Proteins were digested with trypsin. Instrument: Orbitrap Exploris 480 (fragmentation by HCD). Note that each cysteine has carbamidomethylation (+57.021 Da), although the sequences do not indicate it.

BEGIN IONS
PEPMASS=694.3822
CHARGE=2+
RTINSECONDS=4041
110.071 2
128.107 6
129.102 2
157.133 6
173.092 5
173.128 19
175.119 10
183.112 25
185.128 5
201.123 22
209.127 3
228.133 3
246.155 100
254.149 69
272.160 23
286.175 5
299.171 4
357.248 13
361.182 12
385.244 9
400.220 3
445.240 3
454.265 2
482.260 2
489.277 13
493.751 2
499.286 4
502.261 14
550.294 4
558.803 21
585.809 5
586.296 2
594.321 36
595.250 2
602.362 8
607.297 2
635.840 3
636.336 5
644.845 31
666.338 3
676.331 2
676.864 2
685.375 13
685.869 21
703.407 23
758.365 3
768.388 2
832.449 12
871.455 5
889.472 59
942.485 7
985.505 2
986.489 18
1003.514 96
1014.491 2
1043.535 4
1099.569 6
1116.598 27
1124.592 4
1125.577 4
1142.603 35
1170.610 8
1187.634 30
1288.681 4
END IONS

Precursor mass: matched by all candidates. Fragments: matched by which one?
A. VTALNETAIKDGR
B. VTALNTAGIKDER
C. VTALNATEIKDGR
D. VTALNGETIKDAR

VTALNGETIKDAR, candidate D.

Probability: 0.99
Fragment assignments: 175.119 is y1, 246.155 is y2, 361.182 is y3, 489.277 is y4, 602.362 is y5, 703.407 is y6, 832.449 is y7, 889.472 is y8, 445.240 is y8++, 1003.514 is y9, 502.261 is y9++, 1116.598 is y10, 558.803 is y10++, 1187.634 is y11, 594.321 is y11++, 1288.681 is y12, 644.845 is y12++, 201.123 is b2, 272.160 is b3, 385.244 is b4, 499.286 is b5, 1142.603 is b11, 871.455 is y8-H2O, 985.505 is y9-H2O, 986.489 is y9-NH3, 493.751 is y9-NH3++, 1099.569 is y10-NH3, 550.294 is y10-NH3++, 1170.610 is y11-NH3, 585.809 is y11-NH3++, 635.840 is y12-H2O++, 636.336 is y12-NH3++, 183.112 is b2-H2O, 254.149 is b3-H2O, 482.260 is b5-NH3, 768.388 is b8-H2O, 1124.592 is b11-H2O, 1125.577 is b11-NH3, 173.128 is a2, 357.248 is a4, 685.375 is precursor-H2O++, 685.869 is precursor-NH3++, 157.133 is internal AL-CO, 173.092 is internal TA, 185.128 is internal AL, 228.133 is internal LN, 286.175 is internal TAL, 299.171 is internal ALN, 400.220 is internal TALN